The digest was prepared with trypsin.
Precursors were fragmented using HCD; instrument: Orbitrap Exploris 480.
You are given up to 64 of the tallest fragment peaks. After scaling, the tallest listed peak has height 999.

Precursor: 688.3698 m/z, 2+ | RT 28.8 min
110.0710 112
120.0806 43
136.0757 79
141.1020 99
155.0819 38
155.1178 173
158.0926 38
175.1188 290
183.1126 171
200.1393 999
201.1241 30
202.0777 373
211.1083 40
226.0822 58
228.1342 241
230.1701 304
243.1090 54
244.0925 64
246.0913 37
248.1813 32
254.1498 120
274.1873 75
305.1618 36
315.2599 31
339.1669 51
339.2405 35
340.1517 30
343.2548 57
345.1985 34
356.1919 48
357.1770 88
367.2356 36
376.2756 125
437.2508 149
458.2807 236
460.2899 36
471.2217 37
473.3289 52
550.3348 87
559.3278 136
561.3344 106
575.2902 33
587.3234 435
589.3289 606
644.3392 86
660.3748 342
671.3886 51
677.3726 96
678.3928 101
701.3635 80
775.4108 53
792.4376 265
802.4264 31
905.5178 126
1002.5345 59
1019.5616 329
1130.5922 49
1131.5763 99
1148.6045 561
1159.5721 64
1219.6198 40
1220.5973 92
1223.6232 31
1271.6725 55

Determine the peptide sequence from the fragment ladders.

Precursor record: m/z 688.3698 | charge 2+ | neutral mass 1374.725 Da.

y series, C-terminal end first, starting from the mass of water plus a proton (19.018):
y1 175.1188: +156.1010 = R
y2 274.1873: +99.0685 = V
y3 437.2508: +163.0635 = Y
y4 550.3348: +113.0840 = L/I
y5 678.3928: +128.0580 = Q
y6 792.4376: +114.0448 = N
y7 905.5178: +113.0802 = L/I
y8 1019.5616: +114.0438 = N
y9 1148.6045: +129.0429 = E
Remainder from the last y ion to MH+: 227.13 = a mass that would fit A + R, or L/I + N, or Q + V

b ladder, read from the N-terminal end, beginning with a proton (1.007):
b2 228.1342: +227.1269 = a mass that would fit A + R, or L/I + N, or Q + V
b3 357.1770: +129.0428 = E
b4 471.2217: +114.0447 = N

The steps fix {227.1269}ENLNQLYVR, where a mass stands for residues that they leave open. L is written for L/I.

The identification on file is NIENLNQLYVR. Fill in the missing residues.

227.1269 Da is NI, whose residues add up to 227.127.
Calculated mass 1374.726 Da; observed 1374.725 Da.

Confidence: 99%
Labelled peaks:
200.14	a2
1148.60	y9
1019.56	y8
175.12	y1
792.44	y6
228.13	b2
437.25	y3
905.52	y7
678.39	y5
1131.58	y9-NH3
357.18	b3
550.33	y4
136.08	immonium Y
274.19	y2
244.09	int EN
1002.53	y8-NH3
226.08	int EN-H2O
243.11	int NQ
775.41	y6-NH3
339.17	b3-H2O
1130.59	y9-H2O
356.19	int LNQ
211.11	b2-NH3
158.09	y1-NH3
471.22	b4
340.15	b3-NH3